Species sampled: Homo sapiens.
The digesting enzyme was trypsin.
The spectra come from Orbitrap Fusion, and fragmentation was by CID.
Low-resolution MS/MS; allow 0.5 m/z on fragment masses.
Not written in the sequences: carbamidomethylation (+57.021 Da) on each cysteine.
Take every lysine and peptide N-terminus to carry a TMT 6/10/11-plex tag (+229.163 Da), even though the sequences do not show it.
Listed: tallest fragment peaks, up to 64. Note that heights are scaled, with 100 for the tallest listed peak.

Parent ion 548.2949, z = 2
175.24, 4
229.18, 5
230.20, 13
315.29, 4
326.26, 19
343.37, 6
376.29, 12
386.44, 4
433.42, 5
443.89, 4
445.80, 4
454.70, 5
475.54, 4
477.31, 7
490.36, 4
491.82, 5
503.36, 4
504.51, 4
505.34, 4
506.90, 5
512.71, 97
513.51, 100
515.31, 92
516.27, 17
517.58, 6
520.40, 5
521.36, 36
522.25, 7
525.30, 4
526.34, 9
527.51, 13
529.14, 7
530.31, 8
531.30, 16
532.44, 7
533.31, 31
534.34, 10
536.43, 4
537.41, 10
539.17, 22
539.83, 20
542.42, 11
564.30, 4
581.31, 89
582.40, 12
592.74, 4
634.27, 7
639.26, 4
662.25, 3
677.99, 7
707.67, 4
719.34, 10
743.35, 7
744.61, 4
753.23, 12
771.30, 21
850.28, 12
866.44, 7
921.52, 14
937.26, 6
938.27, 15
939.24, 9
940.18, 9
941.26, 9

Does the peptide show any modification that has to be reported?
No, there is none to report.

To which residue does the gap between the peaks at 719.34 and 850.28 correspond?
With a residue mass of 131.04, methionine (M) matches the gap of 130.94.

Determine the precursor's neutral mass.
It is 1094.575 Da, since (m/z − 1.00728) × 2 gives that value.

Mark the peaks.
175.24 → y1 +R
581.31 → y5
753.23 → y7 +GD
343.37 → b1 +I
515.31 → b3 +GD
662.25 → b4 +F
719.34 → b5 +G
850.28 → b6 +M
921.52 → b7 +A
229.18 → y2-NH3
564.30 → y5-NH3
315.29 → a1
539.17 → precursor-H2O++
516.27 → b3 13C
582.40 → y5 13C

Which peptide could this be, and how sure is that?
IGDFGMAR
P(correct): 99%

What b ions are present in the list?
b1, b3, b4, b5, b6 and b7.

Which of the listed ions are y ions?
y1, y5 and y7.

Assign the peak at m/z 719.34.
m/z 719.34 = b5; the first 5 residues (IGDFG), charge 1+.